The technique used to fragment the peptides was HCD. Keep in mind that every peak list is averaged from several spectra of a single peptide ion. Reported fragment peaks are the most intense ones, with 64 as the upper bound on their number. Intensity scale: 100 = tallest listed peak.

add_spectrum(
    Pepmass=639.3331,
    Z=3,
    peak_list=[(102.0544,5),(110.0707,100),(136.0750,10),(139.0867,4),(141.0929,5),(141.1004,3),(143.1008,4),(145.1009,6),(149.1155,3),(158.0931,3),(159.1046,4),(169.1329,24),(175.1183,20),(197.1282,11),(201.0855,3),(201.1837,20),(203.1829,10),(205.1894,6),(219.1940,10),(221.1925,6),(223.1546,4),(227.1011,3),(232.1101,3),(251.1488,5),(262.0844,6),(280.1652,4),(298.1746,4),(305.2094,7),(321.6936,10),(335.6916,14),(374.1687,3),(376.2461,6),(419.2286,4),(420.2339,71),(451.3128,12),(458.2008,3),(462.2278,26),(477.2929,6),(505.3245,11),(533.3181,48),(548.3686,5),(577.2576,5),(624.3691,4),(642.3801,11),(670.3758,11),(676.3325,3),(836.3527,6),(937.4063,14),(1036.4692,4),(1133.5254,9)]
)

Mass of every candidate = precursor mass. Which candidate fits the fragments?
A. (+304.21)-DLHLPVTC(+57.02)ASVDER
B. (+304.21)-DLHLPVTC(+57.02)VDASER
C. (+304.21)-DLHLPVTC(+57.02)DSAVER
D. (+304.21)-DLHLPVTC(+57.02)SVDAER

B; (+304.21)-DLHLPVTC(+57.02)VDASER. Matching the b and y ions to the spectrum gives 10 for A, 12 for B, 10 for C and 10 for D.

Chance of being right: 0.99
Assignments: {"175.1183": "y1", "462.2278": "y4", "577.2576": "y5", "676.3325": "y6", "836.3527": "y7", "937.4063": "y8", "1036.4692": "y9", "1133.5254": "y10", "420.2339": "b1", "533.3181": "b2", "670.3758": "b3", "335.6916": "b3²⁺", "158.0931": "y1-NH3", "374.1687": "y3-NH3", "505.3245": "a2", "642.3801": "a3", "169.1329": "int PV-CO", "197.1282": "int PV", "223.1546": "int LH-CO", "251.1488": "int LH", "262.0844": "int TC(+57.02)", "280.1652": "int PVT-H2O", "298.1746": "int PVT", "458.2008": "int PVTC(+57.02)", "102.0544": "Imm-E", "110.0707": "Imm-H", "305.2094": "intact tag"}